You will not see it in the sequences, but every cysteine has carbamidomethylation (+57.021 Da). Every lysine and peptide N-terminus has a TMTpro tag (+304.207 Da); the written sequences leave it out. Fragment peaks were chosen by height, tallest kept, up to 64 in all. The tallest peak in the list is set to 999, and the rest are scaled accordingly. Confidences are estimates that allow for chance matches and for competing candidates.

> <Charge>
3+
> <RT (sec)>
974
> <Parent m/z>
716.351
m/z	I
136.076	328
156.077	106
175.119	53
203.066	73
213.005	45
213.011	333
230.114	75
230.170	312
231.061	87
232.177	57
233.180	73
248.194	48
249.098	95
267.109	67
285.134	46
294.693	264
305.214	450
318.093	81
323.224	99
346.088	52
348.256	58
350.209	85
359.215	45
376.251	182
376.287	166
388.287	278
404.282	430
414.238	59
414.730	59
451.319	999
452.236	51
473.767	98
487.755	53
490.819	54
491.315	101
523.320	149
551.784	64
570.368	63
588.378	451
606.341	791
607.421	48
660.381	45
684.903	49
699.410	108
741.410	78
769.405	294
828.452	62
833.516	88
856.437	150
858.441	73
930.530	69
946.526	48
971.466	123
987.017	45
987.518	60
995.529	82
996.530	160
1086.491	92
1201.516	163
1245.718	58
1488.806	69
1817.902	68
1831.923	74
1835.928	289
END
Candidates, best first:
1. VSDYSDDDTQEHK - 99%
Formula: C78[13C]14H141N19[15N]4O35 | Cleavages seen: 11 of 12 | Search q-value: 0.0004 | Protein: V-set and transmembrane domain-containing protein 2B (Vstm2b, D4A3Q0) | Location: 129-141 | Organism: Rattus norvegicus | Precursor neutral mass: 2146.031 Da
Peak labels: 136.076 -> Y immonium | 203.066 -> int(SD) | 230.114 -> int(TQ) | 231.061 -> int(DD) | 249.098 -> int(EH-H2O) | 267.109 -> int(EH) | 294.693 -> y2^2+ | 305.214 -> whole tag | 318.093 -> int(SDD) | 346.088 -> int(DDD) | 350.209 -> y3-H2O^2+ | 359.215 -> y3^2+ | 376.287 -> a1 | 404.282 -> b1 | 414.238 -> y4-H2O^2+ | 414.730 -> y4-NH3^2+ | 451.319 -> y1 | 473.767 -> y5^2+ | 491.315 -> b2 | 570.368 -> y2-H2O | 588.378 -> y2 | 606.341 -> b3 | 699.410 -> y3-H2O | 741.410 -> a4 | 769.405 -> b4 | 828.452 -> y4-NH3 | 856.437 -> b5 | 946.526 -> y5 | 971.466 -> b6 | 1086.491 -> b7 | 1201.516 -> b8

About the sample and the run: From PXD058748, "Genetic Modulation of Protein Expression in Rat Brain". Species: Rattus norvegicus. Conditions of this sample: material: whole brain. Proteolytic enzyme: trypsin. Instrument used: Orbitrap Fusion. Fragmentation used: HCD.